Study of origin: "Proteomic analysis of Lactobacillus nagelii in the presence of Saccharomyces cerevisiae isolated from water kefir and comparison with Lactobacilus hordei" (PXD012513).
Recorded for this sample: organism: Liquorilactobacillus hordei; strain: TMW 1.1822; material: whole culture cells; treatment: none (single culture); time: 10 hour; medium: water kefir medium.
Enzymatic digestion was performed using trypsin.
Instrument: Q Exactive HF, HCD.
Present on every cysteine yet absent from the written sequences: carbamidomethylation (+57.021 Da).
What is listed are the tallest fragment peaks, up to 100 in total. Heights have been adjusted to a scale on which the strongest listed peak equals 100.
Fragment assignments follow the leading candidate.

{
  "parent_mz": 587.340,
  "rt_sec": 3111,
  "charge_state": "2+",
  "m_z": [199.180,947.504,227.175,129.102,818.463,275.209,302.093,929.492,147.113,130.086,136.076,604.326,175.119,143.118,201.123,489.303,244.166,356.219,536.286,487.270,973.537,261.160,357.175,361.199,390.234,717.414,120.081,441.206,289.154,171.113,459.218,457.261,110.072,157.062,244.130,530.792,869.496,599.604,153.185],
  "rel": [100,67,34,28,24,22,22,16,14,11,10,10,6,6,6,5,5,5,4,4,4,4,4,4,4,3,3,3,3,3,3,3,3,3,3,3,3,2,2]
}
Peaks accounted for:
y1 +K: 147.11
y2 +K: 275.21
y3 +D: 390.23
y4 +V: 489.30
y5 +D: 604.33
y6 +L: 717.41
y7 +T: 818.46
y8 +E: 947.50
b2 +LI: 227.18
b3 +E: 356.22
b4 +T: 457.26
y1-H2O: 129.10
y1-NH3: 130.09
y8-H2O: 929.49
a2: 199.18
internal DK: 244.13
Putative IDs: {"LIETLDVDKK": "near certain, 99%"}
PTMs: none
Formula: C52H92N12O18
Calculated mass: 1172.6653 Da
Intensity explained: 76%
Cleavages seen: 8 of 9
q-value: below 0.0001
Source protein: Polyphosphate kinase (ppk, A0A3S6QNH4)
Position in protein: 276-285
Taxon: Liquorilactobacillus hordei
Precursor neutral mass: 1172.665 Da
Order taken from the database: none